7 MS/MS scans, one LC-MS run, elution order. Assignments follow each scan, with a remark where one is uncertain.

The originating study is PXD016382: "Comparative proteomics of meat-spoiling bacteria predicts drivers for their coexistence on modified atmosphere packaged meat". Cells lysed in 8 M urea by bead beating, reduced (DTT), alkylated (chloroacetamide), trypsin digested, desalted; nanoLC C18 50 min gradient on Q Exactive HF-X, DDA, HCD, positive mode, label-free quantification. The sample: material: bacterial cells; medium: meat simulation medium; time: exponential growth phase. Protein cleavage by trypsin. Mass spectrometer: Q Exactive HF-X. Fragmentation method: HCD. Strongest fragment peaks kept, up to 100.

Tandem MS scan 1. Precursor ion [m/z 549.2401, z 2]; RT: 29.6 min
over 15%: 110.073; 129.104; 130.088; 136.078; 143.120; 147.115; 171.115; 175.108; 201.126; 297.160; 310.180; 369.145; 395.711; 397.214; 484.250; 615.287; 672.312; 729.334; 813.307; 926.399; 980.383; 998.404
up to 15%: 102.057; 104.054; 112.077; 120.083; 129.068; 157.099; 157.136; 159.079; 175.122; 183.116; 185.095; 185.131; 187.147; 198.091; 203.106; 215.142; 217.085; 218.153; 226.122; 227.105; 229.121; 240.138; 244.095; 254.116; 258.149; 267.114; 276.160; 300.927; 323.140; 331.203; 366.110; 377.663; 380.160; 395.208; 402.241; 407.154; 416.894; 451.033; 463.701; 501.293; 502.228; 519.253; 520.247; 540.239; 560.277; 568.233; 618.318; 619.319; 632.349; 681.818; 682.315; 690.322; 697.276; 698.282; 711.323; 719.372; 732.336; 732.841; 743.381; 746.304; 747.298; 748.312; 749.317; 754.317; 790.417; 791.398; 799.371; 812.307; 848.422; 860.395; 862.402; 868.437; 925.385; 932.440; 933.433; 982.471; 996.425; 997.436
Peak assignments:
104.054 → immonium M
129.104 → y1-H2O
130.088 → y1-NH3
136.078 → immonium Y
147.115 → y1
226.122 → a3
254.116 → b3
310.180 → y2
369.145 → b4
397.214 → y3
484.250 → y4
540.239 → parent-H2O²⁺
615.287 → y5
672.312 → y6
711.323 → y7-H2O
729.334 → y7
980.383 → y10-H2O
998.404 → y10
Match: VD(-18.01)GDGGMSSYK - 0.65; or VDGD(-18.01)GGMSSYK - 0.25; or something unlisted - 0.10
Localization is not certain.

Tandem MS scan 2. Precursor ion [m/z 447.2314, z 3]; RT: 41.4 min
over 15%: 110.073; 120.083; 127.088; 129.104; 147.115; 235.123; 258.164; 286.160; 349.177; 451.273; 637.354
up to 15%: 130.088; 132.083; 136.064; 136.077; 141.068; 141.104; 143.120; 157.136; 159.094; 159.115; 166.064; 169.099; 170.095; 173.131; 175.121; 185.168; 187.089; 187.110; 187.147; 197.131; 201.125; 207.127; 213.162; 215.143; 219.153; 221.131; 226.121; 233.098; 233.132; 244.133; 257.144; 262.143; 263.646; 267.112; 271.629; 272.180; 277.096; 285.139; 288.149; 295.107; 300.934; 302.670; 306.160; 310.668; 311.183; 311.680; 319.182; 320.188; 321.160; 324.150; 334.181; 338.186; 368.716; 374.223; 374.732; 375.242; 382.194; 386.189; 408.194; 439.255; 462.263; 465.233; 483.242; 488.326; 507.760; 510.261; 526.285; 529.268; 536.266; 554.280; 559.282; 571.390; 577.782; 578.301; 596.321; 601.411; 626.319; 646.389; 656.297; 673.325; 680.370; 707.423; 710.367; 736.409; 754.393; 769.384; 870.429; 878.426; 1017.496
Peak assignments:
110.073 → immonium H
120.083 → immonium F
129.104 → y1-H2O
130.088 → y1-NH3
141.104 → a2
147.115 → y1
169.099 → b2
244.133 → y2-H2O
262.143 → y2
271.629 → y5-NH3²⁺
288.149 → b3-H2O
306.160 → b3
349.177 → y3
382.194 → internal PHF
386.189 → internal HFT
462.263 → y4
483.242 → internal PHFT
526.285 → a5
536.266 → b5-H2O
554.280 → b5
559.282 → y5
577.782 → y10-NH3²⁺
626.319 → y11-NH3²⁺
656.297 → y6-NH3
673.325 → y6
710.367 → internal PHFTLN
769.384 → y7-NH3
870.429 → y8-NH3
878.426 → b8
1017.496 → y9-NH3
Match: APHFTLNN(-17.03)LSDK - 0.60; or APHFTLN(-17.03)NLSDK - 0.15; or something unlisted - 0.25
Localization is not certain.

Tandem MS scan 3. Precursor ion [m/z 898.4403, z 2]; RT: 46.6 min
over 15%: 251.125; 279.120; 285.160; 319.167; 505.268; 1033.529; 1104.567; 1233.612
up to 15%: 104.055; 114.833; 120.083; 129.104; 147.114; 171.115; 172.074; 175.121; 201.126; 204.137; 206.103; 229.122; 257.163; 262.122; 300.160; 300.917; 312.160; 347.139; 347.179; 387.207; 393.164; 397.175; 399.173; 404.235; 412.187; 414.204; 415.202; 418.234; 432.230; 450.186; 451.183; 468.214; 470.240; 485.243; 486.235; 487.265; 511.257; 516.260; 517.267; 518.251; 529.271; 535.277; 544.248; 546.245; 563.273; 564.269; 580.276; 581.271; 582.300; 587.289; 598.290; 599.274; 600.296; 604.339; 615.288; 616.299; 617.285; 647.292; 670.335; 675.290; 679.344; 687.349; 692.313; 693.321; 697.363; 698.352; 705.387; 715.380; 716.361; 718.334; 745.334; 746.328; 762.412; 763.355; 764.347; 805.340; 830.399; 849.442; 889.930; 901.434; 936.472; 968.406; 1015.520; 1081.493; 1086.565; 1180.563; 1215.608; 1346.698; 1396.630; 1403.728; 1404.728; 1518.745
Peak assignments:
104.055 → immonium M
120.083 → immonium F
129.104 → y1-H2O
147.114 → y1
171.115 → internal GL
172.074 → internal NG
201.126 → internal TV
204.137 → y2
251.125 → a2
262.122 → internal FN
279.120 → b2
285.160 → internal NGL
300.160 → internal GLE
319.167 → y3
393.164 → b3
414.204 → internal NGLE
418.234 → y4
432.230 → internal FNGL
450.186 → b4
505.268 → y5
517.267 → y11²⁺
529.271 → internal PSSGTV
535.277 → a5
546.245 → b5-NH3
563.273 → b5
604.339 → y6
675.290 → b6-NH3
692.313 → b6
705.387 → y7
746.328 → b7-NH3
762.412 → y8
763.355 → b7
849.442 → y9
889.930 → parent-NH3²⁺
936.472 → y10
1015.520 → y11-H2O
1033.529 → y11
1086.565 → y12-H2O
1104.567 → y12
1215.608 → y13-H2O
1233.612 → y13
1346.698 → y14
1403.728 → y15
1404.728 → y15 isotope
Match: MFNGLEAPSSGTVSVN(+0.98)GK - 0.99
Bond coverage: 16 of 17 | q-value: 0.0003 | Residues the ladder does not order: M1-F2

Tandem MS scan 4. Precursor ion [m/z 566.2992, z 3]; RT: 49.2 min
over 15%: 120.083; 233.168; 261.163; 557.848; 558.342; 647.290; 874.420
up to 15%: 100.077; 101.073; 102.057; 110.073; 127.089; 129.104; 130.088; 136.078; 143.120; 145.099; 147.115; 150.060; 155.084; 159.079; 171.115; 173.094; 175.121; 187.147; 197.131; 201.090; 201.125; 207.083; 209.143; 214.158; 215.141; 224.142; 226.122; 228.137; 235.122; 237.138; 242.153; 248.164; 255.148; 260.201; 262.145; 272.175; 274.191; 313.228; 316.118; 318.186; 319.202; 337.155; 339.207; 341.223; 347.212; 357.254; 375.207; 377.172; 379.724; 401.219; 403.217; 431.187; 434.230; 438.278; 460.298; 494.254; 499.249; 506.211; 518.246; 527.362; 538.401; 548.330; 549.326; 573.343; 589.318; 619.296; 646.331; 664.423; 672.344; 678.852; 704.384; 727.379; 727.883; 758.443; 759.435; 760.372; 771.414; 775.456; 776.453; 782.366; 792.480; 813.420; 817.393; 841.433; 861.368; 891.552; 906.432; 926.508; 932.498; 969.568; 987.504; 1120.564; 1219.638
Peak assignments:
102.057 → immonium E
110.073 → immonium H
120.083 → immonium F
129.104 → y1-H2O
130.088 → y1-NH3
145.099 → a2
147.115 → y1
155.084 → b2-H2O
173.094 → b2
226.122 → b3-H2O
248.164 → y2
319.202 → y3
434.230 → y4
678.852 → y12²⁺
727.379 → y13²⁺
727.883 → y13²⁺ isotope
813.420 → y15²⁺
906.432 → y8
1120.564 → y10
1219.638 → y11
Match: ATAPHVTLFD(-18.01)EVDATK - 0.45; or ATAPHVTLFDE(-18.01)VDATK - 0.25; or something unlisted - 0.30
Localization is not certain.

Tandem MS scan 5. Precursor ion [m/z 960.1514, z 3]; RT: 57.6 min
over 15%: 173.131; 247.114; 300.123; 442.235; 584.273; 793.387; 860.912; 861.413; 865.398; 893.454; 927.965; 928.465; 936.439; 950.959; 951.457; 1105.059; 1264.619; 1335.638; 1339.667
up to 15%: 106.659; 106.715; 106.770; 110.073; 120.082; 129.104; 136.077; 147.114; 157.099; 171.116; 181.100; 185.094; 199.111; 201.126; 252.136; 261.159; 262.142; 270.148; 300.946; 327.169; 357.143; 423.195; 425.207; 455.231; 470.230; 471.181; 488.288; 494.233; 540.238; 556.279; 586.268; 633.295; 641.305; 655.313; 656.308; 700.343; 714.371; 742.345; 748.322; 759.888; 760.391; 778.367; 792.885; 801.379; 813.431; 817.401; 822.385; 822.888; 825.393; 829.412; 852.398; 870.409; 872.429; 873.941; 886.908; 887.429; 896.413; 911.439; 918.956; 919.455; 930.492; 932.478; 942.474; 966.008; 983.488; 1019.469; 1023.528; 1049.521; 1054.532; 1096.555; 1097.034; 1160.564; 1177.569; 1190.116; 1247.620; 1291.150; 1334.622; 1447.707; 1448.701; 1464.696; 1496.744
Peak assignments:
110.073 → immonium H
129.104 → y1-H2O
136.077 → immonium Y
147.114 → y1
173.131 → a2
201.126 → b2
261.159 → y2
488.288 → y4
759.888 → y12²⁺
760.391 → y12²⁺ isotope
817.401 → y13²⁺
873.941 → y14²⁺
930.492 → y15²⁺
966.008 → y16²⁺
1019.469 → b10
1023.528 → y17²⁺
1096.555 → y18-NH3²⁺
1105.059 → y18²⁺
1190.116 → y20²⁺
1247.620 → y21²⁺
1291.150 → y22²⁺
1339.667 → y23²⁺
Match: SIPSDGLYDAIIDWQSNHHQLNLNK - 0.99
Bond coverage: 14 of 24 | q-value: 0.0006 | Residues the ladder does not order: S1-I2, G6-L7, W14-L21, N22-L23

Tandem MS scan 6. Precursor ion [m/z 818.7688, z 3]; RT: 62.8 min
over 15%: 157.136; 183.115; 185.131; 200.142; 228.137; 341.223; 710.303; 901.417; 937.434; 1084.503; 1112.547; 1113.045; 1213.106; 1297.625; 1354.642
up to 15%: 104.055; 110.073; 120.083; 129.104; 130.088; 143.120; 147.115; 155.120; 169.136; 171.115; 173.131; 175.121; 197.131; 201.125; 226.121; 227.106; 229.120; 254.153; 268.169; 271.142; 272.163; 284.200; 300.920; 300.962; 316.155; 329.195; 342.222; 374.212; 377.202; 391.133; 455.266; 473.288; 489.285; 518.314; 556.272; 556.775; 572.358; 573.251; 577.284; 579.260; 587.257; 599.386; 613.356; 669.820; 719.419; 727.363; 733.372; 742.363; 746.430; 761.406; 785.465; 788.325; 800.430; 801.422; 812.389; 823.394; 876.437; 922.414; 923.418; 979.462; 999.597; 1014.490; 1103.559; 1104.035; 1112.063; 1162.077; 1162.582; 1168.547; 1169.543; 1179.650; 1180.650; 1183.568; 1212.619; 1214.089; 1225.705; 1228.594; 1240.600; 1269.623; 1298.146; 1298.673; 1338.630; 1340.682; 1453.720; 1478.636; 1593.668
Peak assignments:
110.073 → immonium H
129.104 → y1-H2O
130.088 → y1-NH3
147.115 → y1
599.386 → y5
613.356 → y10²⁺
785.465 → y6
788.325 → b6
901.417 → b7
999.597 → y8
1014.490 → b8
1225.705 → y10
1228.594 → b10
Match: HQEYTEILVDPETIWPLEIK as its M+1 isotope - 0.85; or something unlisted - 0.15
Bond coverage: 8 of 19 | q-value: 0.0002 | Residues the ladder does not order: H1-E6, V9-D10, P11-E12, T13-I14, P16-I19

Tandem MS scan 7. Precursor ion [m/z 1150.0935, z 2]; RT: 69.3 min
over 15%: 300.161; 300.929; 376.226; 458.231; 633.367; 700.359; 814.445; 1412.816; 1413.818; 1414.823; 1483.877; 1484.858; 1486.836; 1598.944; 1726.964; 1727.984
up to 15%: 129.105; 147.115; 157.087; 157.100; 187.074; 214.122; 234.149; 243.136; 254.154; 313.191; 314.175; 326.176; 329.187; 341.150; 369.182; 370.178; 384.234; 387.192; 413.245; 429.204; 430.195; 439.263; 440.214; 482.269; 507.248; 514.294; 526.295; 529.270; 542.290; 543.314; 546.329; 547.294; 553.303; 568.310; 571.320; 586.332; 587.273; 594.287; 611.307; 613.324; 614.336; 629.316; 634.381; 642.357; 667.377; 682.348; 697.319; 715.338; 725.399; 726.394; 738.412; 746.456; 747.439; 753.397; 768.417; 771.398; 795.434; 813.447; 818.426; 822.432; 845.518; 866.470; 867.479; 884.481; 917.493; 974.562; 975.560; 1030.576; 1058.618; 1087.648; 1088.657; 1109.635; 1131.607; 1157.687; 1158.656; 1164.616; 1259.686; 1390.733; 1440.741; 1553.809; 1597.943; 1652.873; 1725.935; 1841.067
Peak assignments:
214.122 → b2
313.191 → b3
571.320 → y10-NH3²⁺
614.336 → b6
818.426 → y7
917.493 → y8
1030.576 → y9
1158.656 → y10
1259.686 → y11
1390.733 → y12
1553.809 → y13
Match: VNVLGMMYMTQLVALQMAER as its M+1 isotope - 0.90
Bond coverage: 10 of 19 | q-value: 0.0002 | Residues the ladder does not order: V1-N2, L4-M6, A14-R20